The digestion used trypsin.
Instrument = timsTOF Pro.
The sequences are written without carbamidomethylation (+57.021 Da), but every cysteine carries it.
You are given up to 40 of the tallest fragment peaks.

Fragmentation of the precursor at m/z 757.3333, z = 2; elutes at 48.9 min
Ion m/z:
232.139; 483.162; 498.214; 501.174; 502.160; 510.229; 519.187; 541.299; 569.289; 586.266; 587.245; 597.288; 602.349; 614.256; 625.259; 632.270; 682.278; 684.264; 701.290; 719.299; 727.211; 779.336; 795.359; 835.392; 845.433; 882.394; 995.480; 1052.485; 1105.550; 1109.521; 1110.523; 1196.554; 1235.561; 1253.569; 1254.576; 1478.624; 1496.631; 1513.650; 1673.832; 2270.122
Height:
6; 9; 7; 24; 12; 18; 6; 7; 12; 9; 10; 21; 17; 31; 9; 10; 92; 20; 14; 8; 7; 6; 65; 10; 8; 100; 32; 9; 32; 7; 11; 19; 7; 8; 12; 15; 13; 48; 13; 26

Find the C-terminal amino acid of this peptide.
Arginine, R.

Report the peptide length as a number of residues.
Residue count: 14.

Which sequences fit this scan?
EMGSNLSLGDYDGR (confidence 99%)

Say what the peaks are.
232.139 y2 +GR; 510.229 y4 +YD; 625.259 y5 +D; 682.278 y6 +G; 795.359 y7 +L; 882.394 y8 +S; 995.480 y9 +L; 1109.521 y10 +N; 1196.554 y11 +S; 1253.569 y12 +G; 519.187 b5; 632.270 b6 +L; 719.299 b7 +S; 1235.561 y12-H2O; 501.174 b5-H2O; 502.160 b5-NH3; 614.256 b6-H2O; 701.290 b7-H2O; 1513.650 parent; 1254.576 y12 M+1

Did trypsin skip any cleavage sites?
There are none.

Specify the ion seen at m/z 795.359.
m/z 795.359 corresponds to y7, i.e. the last 7 residues (LGDYDGR), charge 1+.